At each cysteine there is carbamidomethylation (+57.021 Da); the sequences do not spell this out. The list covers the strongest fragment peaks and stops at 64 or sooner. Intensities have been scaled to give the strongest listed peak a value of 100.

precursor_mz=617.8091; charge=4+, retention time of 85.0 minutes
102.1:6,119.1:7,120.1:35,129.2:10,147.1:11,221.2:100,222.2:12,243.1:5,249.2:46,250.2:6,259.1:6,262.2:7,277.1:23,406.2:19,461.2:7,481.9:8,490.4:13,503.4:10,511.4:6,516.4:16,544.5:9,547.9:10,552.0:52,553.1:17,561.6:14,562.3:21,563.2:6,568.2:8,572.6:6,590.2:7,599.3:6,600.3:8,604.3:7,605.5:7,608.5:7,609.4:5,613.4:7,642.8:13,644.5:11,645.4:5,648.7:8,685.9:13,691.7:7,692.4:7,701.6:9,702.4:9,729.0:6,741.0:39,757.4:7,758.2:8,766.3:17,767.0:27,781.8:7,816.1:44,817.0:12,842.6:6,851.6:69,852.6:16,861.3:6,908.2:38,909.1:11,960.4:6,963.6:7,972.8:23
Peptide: TFFEELAVEDKQAGEEEKLQK [0.99]
PTMs: none
Theoretical neutral mass: 2467.2118 Da
Mass error: -1.8 ppm
Matched intensity: 48%
Backbone bonds with an ion: 10 of 20
Protein's organism: Mus musculus
Fragment annotation:
| m/z | ion |
|---|---|
| 221.2 | a2 |
| 851.6 | y15++ |
| 249.2 | b2 |
| 816.1 | y14++ |
| 741.0 | y19+++ |
| 908.2 | y16++ |
| 120.1 | immonium F |
| 972.8 | y17++ |
| 766.3 | y13++ |
| 516.4 | y4 |
| 147.1 | y1 |
| 644.5 | y11++ |
| 129.2 | y1-H2O or y2-H2O++ |
| 544.5 | y14+++ |
| 960.4 | y8 |

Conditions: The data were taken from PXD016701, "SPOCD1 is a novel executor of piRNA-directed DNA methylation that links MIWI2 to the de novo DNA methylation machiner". The sample derives from Mus musculus. E16.5 foetal testes (50 per replicate) lysed hypotonically, benzonase-treated, anti-HA magnetic bead IP, Rapigest elution, trypsin digestion, STAGE-tip desalting; nanoLC (50 cm EasySpray) on Orbitrap Fusion Lumos, label-free DDA. Recorded for this sample: material: foetal testis; time: embryonic day 16.5; genotype: Spocd1 HA-tagged (Spocd1HA/+); treatment: benzonase; extract: anti-HA immunoprecipitation. Protease used: trypsin. Precursors were fragmented using HCD; instrument: Orbitrap Fusion Lumos. Expect fragment mass errors of up to 0.5 m/z.